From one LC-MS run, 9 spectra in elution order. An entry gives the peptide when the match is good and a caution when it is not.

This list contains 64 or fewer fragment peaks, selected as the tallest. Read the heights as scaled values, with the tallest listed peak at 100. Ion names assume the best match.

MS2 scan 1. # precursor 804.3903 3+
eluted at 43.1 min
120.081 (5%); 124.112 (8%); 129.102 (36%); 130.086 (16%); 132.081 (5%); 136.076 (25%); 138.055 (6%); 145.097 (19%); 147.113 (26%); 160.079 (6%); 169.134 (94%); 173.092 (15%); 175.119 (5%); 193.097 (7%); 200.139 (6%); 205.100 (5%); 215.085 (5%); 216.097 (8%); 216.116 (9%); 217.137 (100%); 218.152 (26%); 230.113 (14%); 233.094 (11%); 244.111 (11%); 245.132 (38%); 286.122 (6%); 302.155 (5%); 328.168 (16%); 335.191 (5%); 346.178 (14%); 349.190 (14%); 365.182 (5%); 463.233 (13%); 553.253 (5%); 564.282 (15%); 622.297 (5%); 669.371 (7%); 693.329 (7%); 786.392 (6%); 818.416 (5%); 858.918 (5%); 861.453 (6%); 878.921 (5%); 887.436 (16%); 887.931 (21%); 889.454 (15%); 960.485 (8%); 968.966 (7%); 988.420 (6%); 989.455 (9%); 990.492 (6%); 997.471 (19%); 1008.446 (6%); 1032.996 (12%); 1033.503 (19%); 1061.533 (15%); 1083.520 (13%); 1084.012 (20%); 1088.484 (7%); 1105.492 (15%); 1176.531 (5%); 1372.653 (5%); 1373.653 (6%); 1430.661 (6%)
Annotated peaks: 147.113 (y1 +K), 218.152 (y2 +A), 349.190 (y3 +M), 463.233 (y4 +N), 564.282 (y5 +T), 693.329 (y6 +E), 1008.446 (y9 +SNN), 1105.492 (y10 +P), 553.253 (y10^2), 1176.531 (y11 +A), 1372.653 (y13 +PV), 858.918 (y16^2 +STR), 887.436 (y17^2 +G), 968.966 (y18^2 +Y), 997.471 (y19^2 +G), 1032.996 (y20^2 +A), 1083.520 (y21^2 +T), 245.132 (b2 +IM), 346.178 (b3 +T), 129.102 (y1-H2O), 130.086 (y1-NH3), 200.139 (y2-H2O), 1088.484 (y10-NH3), 878.921 (y17-NH3^2), 328.168 (b3-H2O), 217.137 (a2), 145.097 (int TA-CO), 173.092 (int TA), 205.100 (int MT-CO), 215.085 (int MT-H2O), 216.097 (int TN), 230.113 (int TAG), 233.094 (int MT), 136.076 (Y immonium), 887.931 (y17^2 iso1), 1033.503 (y20^2 iso1), 1084.012 (y21^2 iso1), 1373.653 (y13 iso1)
Best match: IMTAGYGSTRPVAPSNNETNMAK selected as M+1
Reliability: almost certain

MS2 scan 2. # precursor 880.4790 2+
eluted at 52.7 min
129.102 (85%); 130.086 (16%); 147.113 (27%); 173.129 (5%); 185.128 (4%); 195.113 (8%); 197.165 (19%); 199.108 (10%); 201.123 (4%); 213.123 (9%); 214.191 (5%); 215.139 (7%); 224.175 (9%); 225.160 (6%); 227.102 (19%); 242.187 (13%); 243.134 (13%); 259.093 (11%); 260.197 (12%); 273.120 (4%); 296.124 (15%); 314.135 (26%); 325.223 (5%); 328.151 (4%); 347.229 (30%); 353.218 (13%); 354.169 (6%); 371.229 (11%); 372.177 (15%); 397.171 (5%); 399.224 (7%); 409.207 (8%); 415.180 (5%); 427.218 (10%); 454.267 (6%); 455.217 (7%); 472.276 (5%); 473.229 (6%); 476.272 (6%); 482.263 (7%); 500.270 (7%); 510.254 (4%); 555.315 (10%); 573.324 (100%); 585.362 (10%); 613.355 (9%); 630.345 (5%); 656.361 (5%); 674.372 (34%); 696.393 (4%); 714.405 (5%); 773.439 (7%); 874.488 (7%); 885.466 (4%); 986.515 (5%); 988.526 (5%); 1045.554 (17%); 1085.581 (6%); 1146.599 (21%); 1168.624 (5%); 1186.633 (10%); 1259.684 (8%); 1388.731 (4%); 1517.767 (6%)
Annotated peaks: 147.113 (y1 +K), 260.197 (y2 +L), 347.229 (y3 +S), 476.272 (y4 +E), 573.324 (y5 +P), 674.372 (y6 +T), 773.439 (y7 +V), 874.488 (y8 +T), 988.526 (y9 +N), 1045.554 (y10 +G), 1146.599 (y11 +T), 1259.684 (y12 +L), 630.345 (y12^2), 1388.731 (y13 +E), 1517.767 (y14 +E), 242.187 (b2 +KL), 371.229 (b3 +E), 500.270 (b4 +E), 613.355 (b5 +L), 714.405 (b6 +T), 885.466 (b8 +GN), 986.515 (b9 +T), 1085.581 (b10 +V), 1186.633 (b11 +T), 129.102 (y1-H2O), 130.086 (y1-NH3), 555.315 (y5-H2O), 656.361 (y6-H2O), 224.175 (b2-H2O), 225.160 (b2-NH3), 353.218 (b3-H2O), 482.263 (b4-H2O), 696.393 (b6-H2O), 1168.624 (b11-H2O), 214.191 (a2), 472.276 (a4), 585.362 (a5), 173.129 (int TV-CO), 199.108 (int TP), 201.123 (int TV), 215.139 (int LT), 227.102 (int PE), 243.134 (int LE), 259.093 (int EE), 273.120 (int TGN), 296.124 (int PES-H2O), 314.135 (int PES), 328.151 (int TPE), 354.169 (int LEE-H2O), 372.177 (int LEE), 399.224 (int TVTP), 415.180 (int TPES), 427.218 (int VTPE)
Best match: KLEELTGNTVTPESLK selected as M+1
Reliability: almost certain

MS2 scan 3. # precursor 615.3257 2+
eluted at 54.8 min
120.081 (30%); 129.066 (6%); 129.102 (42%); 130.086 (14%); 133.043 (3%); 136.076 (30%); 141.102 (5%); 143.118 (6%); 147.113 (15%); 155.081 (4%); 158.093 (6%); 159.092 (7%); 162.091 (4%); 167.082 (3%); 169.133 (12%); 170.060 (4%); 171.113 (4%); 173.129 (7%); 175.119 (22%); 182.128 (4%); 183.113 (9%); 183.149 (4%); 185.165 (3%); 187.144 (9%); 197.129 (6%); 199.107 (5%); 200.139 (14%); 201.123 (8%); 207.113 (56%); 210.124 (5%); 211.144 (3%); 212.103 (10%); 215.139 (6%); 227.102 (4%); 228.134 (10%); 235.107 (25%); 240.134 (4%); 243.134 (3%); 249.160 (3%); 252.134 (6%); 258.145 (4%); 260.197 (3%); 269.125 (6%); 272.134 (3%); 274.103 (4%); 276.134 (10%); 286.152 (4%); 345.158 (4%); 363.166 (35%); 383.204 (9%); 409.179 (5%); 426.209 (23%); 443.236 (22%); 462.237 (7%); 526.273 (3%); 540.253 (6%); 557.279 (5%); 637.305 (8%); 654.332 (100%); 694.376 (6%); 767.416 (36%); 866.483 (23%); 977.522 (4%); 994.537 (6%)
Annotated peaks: 175.119 (y1 +R), 443.236 (y4 +PGN), 557.279 (y5 +N), 654.332 (y6 +P), 767.416 (y7 +L), 866.483 (y8 +V), 994.537 (y9 +Q), 235.107 (b2 +SF), 363.166 (b3 +Q), 462.237 (b4 +V), 158.093 (y1-NH3), 272.134 (y2-NH3), 426.209 (y4-NH3), 540.253 (y5-NH3), 637.305 (y6-NH3), 977.522 (y9-NH3), 345.158 (b3-H2O), 207.113 (a2), 155.081 (int PG), 183.149 (int LP-CO), 200.139 (int QV-CO), 211.144 (int LP), 212.103 (int PN), 228.134 (int QV), 269.125 (int NPG), 276.134 (int FQ), 120.081 (F immonium)
Best match: SFQVLPNPGNR selected as M+1
Reliability: almost certain

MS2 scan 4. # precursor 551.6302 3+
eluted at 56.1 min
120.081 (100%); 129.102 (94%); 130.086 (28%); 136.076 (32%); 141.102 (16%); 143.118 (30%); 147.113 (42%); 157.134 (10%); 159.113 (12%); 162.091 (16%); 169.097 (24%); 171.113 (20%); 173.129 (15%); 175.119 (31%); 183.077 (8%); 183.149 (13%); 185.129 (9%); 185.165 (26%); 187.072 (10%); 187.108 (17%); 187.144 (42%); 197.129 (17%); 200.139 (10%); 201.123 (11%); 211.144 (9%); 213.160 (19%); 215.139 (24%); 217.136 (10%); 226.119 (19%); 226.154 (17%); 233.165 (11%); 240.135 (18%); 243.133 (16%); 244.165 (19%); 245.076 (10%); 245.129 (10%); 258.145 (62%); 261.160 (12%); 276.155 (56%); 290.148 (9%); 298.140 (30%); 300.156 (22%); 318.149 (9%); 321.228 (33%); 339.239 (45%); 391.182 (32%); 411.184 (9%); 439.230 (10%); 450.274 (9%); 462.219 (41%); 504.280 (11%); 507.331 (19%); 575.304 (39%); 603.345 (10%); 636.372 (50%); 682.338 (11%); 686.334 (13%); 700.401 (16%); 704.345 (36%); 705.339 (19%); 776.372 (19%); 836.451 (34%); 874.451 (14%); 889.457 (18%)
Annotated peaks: 147.113 (y1 +K), 276.155 (y2 +E), 391.182 (y3 +D), 462.219 (y4 +A), 575.304 (y5 +L), 704.345 (y6 +E), 874.451 (y8 +GL), 226.154 (b2 +KP), 339.239 (b3 +I), 507.331 (b5 +PA), 636.372 (b6 +E), 836.451 (b8 +E[+14.0157]G), 129.102 (y1-H2O), 130.086 (y1-NH3), 258.145 (y2-H2O), 686.334 (y6-H2O), 321.228 (b3-H2O), 298.140 (int PAE), 300.156 (int GLE)
Best match: KPIPAEE[+14.0157]GLELADEK
Reliability: highly likely

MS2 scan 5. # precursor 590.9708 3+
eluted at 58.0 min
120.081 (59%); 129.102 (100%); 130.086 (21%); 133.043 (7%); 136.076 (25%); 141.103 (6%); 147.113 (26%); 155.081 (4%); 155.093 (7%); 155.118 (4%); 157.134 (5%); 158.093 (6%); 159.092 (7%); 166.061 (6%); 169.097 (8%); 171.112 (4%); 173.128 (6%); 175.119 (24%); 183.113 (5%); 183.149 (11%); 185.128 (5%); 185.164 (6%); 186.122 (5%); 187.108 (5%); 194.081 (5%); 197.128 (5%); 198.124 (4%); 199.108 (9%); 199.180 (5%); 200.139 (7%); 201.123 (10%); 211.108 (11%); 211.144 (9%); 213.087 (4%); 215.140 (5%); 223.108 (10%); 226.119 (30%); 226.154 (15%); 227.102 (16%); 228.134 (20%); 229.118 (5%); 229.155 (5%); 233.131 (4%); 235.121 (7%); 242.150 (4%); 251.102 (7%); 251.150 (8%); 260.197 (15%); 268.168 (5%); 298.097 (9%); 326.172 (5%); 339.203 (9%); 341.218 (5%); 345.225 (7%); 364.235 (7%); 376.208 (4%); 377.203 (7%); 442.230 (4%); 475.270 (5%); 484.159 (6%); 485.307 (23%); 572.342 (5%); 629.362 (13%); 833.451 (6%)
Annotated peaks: 147.113 (y1 +K), 260.197 (y2 +L), 485.307 (y4 +PQ), 572.342 (y5 +S), 629.362 (y6 +G), 833.451 (y8 +GF), 228.134 (b2 +VQ), 341.218 (b3 +L), 129.102 (y1-H2O), 130.086 (y1-NH3), 211.108 (b2-NH3), 200.139 (a2), 339.203 (int PQL), 364.235 (int LIH), 484.159 (int HC[+57.0215]AD), 120.081 (F immonium), 133.043 (C(cam) immonium)
Best match: VQLIHC[+57.0215]ADGFGSPQLK selected as M+1
Reliability: almost certain

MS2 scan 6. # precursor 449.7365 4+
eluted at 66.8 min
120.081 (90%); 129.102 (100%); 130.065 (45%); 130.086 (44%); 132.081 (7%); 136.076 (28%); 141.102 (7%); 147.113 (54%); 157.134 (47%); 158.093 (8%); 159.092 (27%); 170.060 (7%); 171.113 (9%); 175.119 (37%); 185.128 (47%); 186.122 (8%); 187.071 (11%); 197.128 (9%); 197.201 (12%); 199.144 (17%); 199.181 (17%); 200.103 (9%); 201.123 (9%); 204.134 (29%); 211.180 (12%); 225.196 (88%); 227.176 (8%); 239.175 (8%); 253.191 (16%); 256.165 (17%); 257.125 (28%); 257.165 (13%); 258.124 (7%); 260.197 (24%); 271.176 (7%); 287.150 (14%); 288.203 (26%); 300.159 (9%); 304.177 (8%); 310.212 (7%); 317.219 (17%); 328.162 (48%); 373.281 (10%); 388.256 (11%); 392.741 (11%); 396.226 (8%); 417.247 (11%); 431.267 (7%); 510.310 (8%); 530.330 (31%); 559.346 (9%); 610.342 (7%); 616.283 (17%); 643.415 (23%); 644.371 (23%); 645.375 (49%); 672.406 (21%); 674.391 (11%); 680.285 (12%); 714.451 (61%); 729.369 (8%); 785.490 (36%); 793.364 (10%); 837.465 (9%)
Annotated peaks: 147.113 (y1 +K), 260.197 (y2 +L), 373.281 (y3 +L), 559.346 (y5 +GE), 304.177 (b2 +FR), 680.285 (b5 +M[+15.9949]ND), 793.364 (b6 +L), 129.102 (y1-H2O), 130.086 (y1-NH3), 287.150 (b2-NH3), 616.283 (b5-CH4SO), 729.369 (b6-CH4SO), 120.081 (F immonium), 159.092 (W immonium)
Best match: FRM[+15.9949]NDLKEWGELLK selected as M+1
Reliability: almost certain

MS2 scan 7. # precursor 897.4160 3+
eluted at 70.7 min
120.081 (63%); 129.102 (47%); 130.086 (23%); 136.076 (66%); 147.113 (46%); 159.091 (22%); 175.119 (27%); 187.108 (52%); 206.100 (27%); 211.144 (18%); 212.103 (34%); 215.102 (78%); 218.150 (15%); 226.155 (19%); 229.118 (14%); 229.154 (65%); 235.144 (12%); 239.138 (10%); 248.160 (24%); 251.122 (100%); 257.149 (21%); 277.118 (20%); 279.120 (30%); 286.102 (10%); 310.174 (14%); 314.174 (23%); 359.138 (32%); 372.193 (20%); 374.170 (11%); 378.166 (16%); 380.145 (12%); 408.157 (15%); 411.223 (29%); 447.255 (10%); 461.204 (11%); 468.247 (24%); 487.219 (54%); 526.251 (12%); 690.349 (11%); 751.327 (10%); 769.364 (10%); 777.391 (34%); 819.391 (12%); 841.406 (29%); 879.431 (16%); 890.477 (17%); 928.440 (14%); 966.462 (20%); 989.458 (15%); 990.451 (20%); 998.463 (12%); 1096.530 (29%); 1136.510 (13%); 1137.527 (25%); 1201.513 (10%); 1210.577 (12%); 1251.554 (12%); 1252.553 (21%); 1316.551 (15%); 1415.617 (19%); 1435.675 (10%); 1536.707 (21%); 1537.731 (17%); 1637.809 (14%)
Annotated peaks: 147.113 (y1 +K), 218.150 (y2 +A), 468.247 (y4 +SY), 841.406 (y7 +PFE), 928.440 (y8 +S), 1096.530 (y10 +PA), 1210.577 (y11 +N), 1637.809 (y14 +PKW[+15.9949]), 819.391 (y14^2), 998.463 (y17^2 +PNM[+15.9949]), 279.120 (b2 +MF), 408.157 (b3 +E), 129.102 (y1-H2O), 130.086 (y1-NH3), 966.462 (y17-CH4SO^2), 989.458 (y17-H2O^2), 251.122 (a2), 359.138 (int PNM[+15.9949]), 374.170 (int PFE), 380.145 (int ESY), 461.204 (int SPFE), 120.081 (F immonium), 136.076 (Y immonium), 159.091 (W immonium)
Best match: MFESSIPNM[+15.9949]PKW[+15.9949]NPASPFESYAK
Reliability: more likely than not

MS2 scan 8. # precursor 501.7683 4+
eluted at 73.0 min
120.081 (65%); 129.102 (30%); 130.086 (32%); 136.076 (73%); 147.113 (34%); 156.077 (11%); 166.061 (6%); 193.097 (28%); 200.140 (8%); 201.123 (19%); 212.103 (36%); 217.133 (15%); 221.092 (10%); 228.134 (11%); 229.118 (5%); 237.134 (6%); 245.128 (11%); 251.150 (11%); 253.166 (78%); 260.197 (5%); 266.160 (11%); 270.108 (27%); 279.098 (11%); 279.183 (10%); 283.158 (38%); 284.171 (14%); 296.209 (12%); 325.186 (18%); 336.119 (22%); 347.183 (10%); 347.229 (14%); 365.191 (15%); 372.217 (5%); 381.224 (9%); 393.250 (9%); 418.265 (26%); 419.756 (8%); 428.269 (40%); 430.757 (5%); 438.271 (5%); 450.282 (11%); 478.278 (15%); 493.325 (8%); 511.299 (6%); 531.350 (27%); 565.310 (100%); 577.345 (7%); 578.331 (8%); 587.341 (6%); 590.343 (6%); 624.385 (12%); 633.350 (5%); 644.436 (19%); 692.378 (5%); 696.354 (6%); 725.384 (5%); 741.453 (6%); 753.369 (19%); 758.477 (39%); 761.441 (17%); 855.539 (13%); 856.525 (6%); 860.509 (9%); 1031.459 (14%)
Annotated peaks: 147.113 (y1 +K), 284.171 (y2 +H), 511.299 (y4 +NL), 624.385 (y5 +L), 761.441 (y6 +H), 381.224 (y6^2), 860.509 (y7 +V), 430.757 (y7^2), 296.209 (b2 +[+26.0157]-LR), 450.282 (b4 +PG), 565.310 (b5 +D), 283.158 (b5^2), 696.354 (b6 +M), 753.369 (b7 +G), 1031.459 (b9 +YD), 129.102 (y1-H2O), 130.086 (y1-NH3), 266.160 (y2-H2O), 279.183 (b2-NH3), 217.133 (b4-NH3^2), 270.108 (int PGD), 336.119 (int GYD), 365.191 (int HLN), 478.278 (int HLNL), 136.076 (Y immonium)
Best match: [+26.0157]-LRPGDMGYDIVHLNLHK
Reliability: highly likely

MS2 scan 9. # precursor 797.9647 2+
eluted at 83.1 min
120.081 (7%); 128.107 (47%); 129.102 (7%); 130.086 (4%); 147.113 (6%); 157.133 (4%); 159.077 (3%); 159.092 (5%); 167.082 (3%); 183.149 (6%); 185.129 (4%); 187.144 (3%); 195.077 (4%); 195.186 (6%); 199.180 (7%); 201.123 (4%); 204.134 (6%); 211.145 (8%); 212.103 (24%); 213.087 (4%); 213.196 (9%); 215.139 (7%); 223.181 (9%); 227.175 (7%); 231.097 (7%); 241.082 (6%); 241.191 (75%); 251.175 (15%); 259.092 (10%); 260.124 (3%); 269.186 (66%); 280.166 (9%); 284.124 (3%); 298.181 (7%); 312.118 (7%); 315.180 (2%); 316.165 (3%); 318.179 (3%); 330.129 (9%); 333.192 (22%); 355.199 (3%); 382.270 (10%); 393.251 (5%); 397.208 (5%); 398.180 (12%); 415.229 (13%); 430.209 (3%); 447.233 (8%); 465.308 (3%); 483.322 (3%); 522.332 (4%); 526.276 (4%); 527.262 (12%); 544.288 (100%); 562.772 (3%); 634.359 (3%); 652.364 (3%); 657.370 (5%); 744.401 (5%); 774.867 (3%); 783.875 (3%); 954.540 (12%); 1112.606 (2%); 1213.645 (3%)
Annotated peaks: 147.113 (y1 +K), 333.192 (y2 +W), 447.233 (y3 +N), 544.288 (y4 +P), 657.370 (y5 +I), 744.401 (y6 +S), 954.540 (y8 +PL), 1112.606 (y10 +GT), 1213.645 (y11 +T), 269.186 (b2 +[+42.0106]-IL), 382.270 (b3 +L), 483.322 (b4 +T), 129.102 (y1-H2O), 130.086 (y1-NH3), 315.180 (y2-H2O), 316.165 (y2-NH3), 430.209 (y3-NH3), 526.276 (y4-H2O), 527.262 (y4-NH3), 251.175 (b2-H2O), 465.308 (b4-H2O), 522.332 (b5-H2O), 128.107 (a1), 241.191 (a2), 159.077 (int TG), 183.149 (int PL-CO), 187.144 (int LT-CO), 199.180 (int LL-CO), 201.123 (int LS), 211.145 (int PL), 212.103 (int PN), 215.139 (int LT), 227.175 (int LL), 260.124 (int TGT), 398.180 (int PNW), 159.092 (W immonium)
Best match: [+42.0106]-ILLTGTPLSIPNWK
Reliability: highly likely

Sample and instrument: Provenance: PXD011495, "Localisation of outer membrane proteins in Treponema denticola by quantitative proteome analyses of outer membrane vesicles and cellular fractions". The biological material was derived from Treponema denticola ATCC 35405. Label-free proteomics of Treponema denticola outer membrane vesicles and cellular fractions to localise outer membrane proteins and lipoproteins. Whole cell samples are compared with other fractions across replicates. The sample: strain: ATCC 35405. The digestion used trypsin. MS used: Q Exactive.